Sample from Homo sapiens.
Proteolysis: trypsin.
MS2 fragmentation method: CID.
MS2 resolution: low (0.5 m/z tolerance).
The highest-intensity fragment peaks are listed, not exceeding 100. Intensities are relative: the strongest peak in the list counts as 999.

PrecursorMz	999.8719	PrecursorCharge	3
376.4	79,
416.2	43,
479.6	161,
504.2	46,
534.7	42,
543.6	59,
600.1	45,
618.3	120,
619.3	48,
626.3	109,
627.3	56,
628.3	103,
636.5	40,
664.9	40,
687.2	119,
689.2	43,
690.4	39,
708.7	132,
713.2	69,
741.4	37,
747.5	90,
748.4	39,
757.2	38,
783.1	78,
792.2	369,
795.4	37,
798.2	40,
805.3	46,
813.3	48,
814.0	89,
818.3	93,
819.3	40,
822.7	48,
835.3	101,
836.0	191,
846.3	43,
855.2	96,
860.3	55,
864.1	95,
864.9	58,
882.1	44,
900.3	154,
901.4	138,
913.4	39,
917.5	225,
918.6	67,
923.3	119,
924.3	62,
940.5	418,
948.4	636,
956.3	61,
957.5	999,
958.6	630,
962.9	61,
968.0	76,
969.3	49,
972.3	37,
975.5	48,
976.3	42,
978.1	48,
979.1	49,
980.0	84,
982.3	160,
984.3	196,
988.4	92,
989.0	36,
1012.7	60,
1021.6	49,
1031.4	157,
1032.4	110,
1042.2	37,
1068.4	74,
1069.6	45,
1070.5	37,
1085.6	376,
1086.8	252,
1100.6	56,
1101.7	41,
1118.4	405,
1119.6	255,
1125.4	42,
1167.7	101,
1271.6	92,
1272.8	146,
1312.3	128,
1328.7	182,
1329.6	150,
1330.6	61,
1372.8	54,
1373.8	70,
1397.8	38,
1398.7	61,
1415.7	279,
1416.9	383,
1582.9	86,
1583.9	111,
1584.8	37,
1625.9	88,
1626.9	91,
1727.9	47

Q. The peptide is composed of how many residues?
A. 23 residues long.

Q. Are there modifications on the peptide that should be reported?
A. Yes. Mods: a TMT 6/10/11-plex tag on the N-terminus and a TMT 6/10/11-plex tag on K23.

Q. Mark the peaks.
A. y1 +K(tmt) = 376.4 | y2 +Q = 504.2 | y3 +N = 618.3 | y4 +E = 747.5 | y6 +PL = 957.5 | y7 +Q = 1085.6 | y8 +W = 1271.6 | y8²⁺ = 636.5 | y9 +T = 1372.8 | y11 +PL = 1582.9 | y11²⁺ = 792.2 | y12²⁺ +S = 835.3 | y14²⁺ +PL = 940.5 | y15²⁺ +S = 984.3 | b2 +(tmt)-SV = 416.2 | b5 +SAD = 689.2 | b6 +E = 818.3 | b7 +V = 917.5 | b8 +N = 1031.4 | b9 +S = 1118.4 | b11 +PL = 1328.7 | b11²⁺ = 664.9 | b12 +S = 1415.7 | b12²⁺ = 708.7 | b14 +PL = 1625.9 | b15²⁺ +T = 864.1 | b9-H2O = 1100.6 | b16-H2O²⁺ or b16-NH3²⁺ = 948.4 | y3 13C = 619.3 | y4 13C = 748.4 | b6 13C = 819.3 | b7 13C = 918.6 | y6 13C = 958.6 | b8 13C = 1032.4 | b9-H2O 13C = 1101.7 | b11 13C = 1329.6 | b14 13C = 1626.9

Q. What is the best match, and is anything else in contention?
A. (tmt)-SVSADEVNSPLSPLTWQPLENQK(tmt) - near certain

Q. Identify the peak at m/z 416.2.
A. m/z: 416.2 | Ion: b2 | Description: the first 2 residues (SV), charge 1+

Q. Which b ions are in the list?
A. b2, b5, b6, b7, b8, b9, b11, b12, b14 and b15.

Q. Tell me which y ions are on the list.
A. y1, y2, y3, y4, y6, y7, y8, y9, y11, y12, y14 and y15.